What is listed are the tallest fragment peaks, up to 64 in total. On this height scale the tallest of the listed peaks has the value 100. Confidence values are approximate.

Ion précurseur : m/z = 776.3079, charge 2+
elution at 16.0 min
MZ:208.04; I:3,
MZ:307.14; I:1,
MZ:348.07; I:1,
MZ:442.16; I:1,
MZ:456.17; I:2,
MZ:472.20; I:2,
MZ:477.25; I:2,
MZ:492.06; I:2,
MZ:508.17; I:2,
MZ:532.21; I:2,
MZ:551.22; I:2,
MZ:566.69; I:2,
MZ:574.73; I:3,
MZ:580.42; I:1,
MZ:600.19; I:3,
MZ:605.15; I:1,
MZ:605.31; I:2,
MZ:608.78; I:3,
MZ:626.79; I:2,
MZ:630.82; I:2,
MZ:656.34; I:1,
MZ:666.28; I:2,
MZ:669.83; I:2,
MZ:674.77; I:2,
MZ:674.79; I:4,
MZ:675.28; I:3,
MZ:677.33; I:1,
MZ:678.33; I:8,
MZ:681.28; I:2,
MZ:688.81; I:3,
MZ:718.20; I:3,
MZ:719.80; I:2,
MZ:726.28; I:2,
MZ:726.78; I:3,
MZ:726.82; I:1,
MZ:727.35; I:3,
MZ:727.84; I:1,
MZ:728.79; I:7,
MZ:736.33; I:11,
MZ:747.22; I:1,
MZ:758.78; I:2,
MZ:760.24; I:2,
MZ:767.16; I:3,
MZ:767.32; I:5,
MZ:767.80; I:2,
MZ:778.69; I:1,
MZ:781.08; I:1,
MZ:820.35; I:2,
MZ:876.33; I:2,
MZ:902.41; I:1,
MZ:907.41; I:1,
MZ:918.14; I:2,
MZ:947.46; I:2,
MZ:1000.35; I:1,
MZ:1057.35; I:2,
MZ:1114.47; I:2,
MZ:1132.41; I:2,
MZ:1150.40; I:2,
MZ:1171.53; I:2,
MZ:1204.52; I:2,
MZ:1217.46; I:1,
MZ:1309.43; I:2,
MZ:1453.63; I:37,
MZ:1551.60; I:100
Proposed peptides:
#1 GRS(ph)GS(ph)AAQAEGLC(cam)K - 90%
Theoretical neutral mass: 1550.5950 Da; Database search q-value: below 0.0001; Order not shown by the fragments: G1-G4, A9-E10, C13-K14
Identified fragments:
  1551.60 precursor
  767.80 precursor-NH3^2
  566.69 b(11)^2
  1114.47 y(10)
  477.25 y(4)
  1057.35 b(10)-H2O
  947.46 y(9)
  677.33 y(6)
  307.14 y(2)
  605.15 b(5)
  747.22 b(7)

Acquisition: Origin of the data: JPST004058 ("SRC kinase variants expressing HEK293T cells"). The sample under study is from Homo sapiens. Sample details: strain: HEK293T; material: cell lysate; extract: TiO2 phosphopeptide enrichment. Enzymatic digestion was performed using trypsin.